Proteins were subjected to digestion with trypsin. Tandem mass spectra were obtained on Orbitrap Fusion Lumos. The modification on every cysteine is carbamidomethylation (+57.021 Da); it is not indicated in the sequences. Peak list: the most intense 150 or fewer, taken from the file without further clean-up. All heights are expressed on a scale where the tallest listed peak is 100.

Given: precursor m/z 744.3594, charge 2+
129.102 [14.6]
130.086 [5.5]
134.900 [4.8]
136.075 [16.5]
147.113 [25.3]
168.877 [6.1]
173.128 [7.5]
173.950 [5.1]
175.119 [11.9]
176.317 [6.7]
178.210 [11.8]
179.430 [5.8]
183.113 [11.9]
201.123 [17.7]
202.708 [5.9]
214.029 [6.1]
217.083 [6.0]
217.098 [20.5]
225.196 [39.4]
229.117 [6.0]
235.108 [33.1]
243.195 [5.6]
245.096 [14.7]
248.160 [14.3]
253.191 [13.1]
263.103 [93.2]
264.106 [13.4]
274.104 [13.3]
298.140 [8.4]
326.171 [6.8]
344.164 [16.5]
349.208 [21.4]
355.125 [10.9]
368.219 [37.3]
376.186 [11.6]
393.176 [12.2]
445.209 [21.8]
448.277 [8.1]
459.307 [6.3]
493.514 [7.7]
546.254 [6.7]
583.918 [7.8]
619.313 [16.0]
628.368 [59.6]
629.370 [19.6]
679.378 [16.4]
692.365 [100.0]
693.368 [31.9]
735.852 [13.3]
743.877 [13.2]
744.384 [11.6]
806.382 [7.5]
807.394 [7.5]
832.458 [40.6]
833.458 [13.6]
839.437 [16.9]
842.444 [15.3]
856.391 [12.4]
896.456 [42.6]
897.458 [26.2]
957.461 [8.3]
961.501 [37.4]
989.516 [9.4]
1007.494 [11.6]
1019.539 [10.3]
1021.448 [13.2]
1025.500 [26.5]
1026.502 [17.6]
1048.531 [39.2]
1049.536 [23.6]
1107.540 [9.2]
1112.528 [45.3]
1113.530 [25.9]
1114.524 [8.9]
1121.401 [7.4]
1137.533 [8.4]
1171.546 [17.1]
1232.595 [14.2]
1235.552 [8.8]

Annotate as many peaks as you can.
[(147.113, "y(1) +K"), (248.160, "y(2) +T"), (349.208, "y(3) +T"), (448.277, "y(4) +V"), (692.365, "y(6) +PM[+15.9949]"), (839.437, "y(7) +F"), (896.456, "y(8) +G"), (1025.500, "y(9) +E"), (1112.528, "y(10) +S"), (263.103, "b(2) +FD"), (376.186, "b(3) +L"), (129.102, "y(1)-18"), (130.086, "y(1)-17"), (628.368, "y(6)-64"), (832.458, "y(8)-64"), (961.501, "y(9)-64"), (1007.494, "y(9)-18"), (1048.531, "y(10)-64"), (245.096, "b(2)-18"), (445.209, "b(4)-18"), (235.108, "a(2)"), (735.852, "precursor-17^2"), (173.128, "LS-28 internal"), (183.113, "LS-18 internal"), (201.123, "LS internal"), (217.083, "SE internal"), (229.117, "DL internal"), (274.104, "SEG internal"), (344.164, "PM[+15.9949]V internal"), (264.106, "b(2)+i"), (629.370, "y(6)-64+i"), (693.368, "y(6)+i"), (833.458, "y(8)-64+i"), (897.458, "y(8)+i"), (1026.502, "y(9)+i"), (1049.536, "y(10)-64+i"), (1113.530, "y(10)+i"), (1114.524, "y(10)+2i")]

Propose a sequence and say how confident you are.
FDLSEGFPM[+15.9949]VTTK (99%)

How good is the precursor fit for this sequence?
Referenced to the computed m/z of 744.3580, the error is +1.9 ppm.